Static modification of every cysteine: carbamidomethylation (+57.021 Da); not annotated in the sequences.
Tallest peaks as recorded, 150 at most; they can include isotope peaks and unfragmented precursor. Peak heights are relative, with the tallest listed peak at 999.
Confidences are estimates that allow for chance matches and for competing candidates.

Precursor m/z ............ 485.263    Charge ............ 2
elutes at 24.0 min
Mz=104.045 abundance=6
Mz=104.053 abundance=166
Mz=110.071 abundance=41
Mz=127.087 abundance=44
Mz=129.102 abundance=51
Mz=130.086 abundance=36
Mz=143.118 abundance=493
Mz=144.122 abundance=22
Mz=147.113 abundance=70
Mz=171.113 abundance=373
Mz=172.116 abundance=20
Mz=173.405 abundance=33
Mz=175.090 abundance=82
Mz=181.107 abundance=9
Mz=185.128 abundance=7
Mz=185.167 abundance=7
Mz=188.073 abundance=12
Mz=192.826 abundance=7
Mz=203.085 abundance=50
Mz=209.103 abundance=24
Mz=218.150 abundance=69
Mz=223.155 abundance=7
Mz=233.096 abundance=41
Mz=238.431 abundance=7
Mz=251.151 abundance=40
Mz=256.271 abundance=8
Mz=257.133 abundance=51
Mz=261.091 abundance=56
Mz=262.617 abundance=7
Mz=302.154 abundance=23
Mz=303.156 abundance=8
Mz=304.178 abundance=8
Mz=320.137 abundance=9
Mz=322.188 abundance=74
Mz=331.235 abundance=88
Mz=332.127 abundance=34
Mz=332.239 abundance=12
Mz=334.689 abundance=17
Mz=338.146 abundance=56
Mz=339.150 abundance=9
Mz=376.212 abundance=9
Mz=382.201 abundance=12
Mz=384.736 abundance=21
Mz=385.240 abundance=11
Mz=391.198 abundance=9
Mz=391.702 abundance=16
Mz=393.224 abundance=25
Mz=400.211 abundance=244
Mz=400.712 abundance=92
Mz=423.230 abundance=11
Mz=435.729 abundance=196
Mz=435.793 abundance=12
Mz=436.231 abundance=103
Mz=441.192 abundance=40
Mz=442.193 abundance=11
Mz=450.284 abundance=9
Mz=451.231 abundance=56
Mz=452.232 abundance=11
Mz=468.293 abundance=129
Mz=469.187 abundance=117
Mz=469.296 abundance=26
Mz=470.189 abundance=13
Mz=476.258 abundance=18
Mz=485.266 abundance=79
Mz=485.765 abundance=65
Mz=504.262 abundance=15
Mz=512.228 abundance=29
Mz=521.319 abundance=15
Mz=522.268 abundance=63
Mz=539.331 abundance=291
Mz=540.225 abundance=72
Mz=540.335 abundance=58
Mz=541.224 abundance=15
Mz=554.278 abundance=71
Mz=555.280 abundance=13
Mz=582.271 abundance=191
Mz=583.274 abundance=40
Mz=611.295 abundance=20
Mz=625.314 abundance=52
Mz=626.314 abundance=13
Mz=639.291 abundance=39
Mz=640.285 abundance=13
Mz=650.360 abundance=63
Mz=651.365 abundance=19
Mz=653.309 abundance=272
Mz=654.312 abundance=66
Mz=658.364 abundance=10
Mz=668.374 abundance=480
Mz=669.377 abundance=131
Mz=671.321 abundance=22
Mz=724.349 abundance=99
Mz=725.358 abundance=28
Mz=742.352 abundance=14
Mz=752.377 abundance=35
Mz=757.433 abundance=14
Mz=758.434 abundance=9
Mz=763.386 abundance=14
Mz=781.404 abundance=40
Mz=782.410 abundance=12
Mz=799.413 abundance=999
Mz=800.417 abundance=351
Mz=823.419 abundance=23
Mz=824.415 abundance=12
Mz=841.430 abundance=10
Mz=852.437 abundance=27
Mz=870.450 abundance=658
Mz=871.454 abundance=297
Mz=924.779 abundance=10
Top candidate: VAMEAHLAK (confidence 99%)
Matched intensity: 82% | Bonds covered: 8 of 8 | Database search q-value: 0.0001 | Taxon: Ferrimicrobium acidiphilum | Peptide ends: one end was not made by the enzyme | Order not shown by the fragments: none
Ion assignments:
799.41: y7
870.45: y8
143.12: a2
668.37: y6
171.11: b2
800.42: y7+i
871.45: y8+i
539.33: y5
400.21: y7²⁺
435.73: y8²⁺
104.05: immonium M
669.38: y6+i
468.29: y4
469.19: int MEAH
436.23: y8²⁺+i
400.71: y7²⁺+i
331.24: y3
175.09: int AM-CO
485.27: prec²⁺
322.19: int AHL
147.11: y1
218.15: y2
485.77: prec²⁺+i
650.36: y6-H2O
540.34: y5+i
261.09: int ME
451.23: int EAHL
338.15: int EAH
129.10: y1-H2O
203.09: int AM
233.10: int ME-CO
110.07: immonium H
251.15: int HL
781.40: y7-H2O
639.29: b6
130.09: y1-NH3
752.38: b7
332.13: int AME
852.44: y8-H2O
469.30: y4+i
393.22: int AHLA
209.10: int AH
302.15: b3
823.42: b8
144.12: a2+i
611.30: a6
172.12: b2+i
651.37: y6-H2O+i
476.26: prec-H2O²⁺
334.69: y6²⁺
470.19: int MEAH+i
332.24: y3+i
782.41: y7-H2O+i
824.42: b8+i
452.23: int EAHL+i
450.28: y4-H2O
181.11: int AH-CO
320.14: int EAH-H2O
339.15: int EAH+i
303.16: b3+i
185.13: int LA
223.16: int HL-CO

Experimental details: The sample was obtained from Ferrimicrobium acidiphilum DSM 19497. Recorded for this sample: strain: DSM 19497; material: cells. The sample was digested using trypsin. Instrument: Orbitrap Fusion, HCD.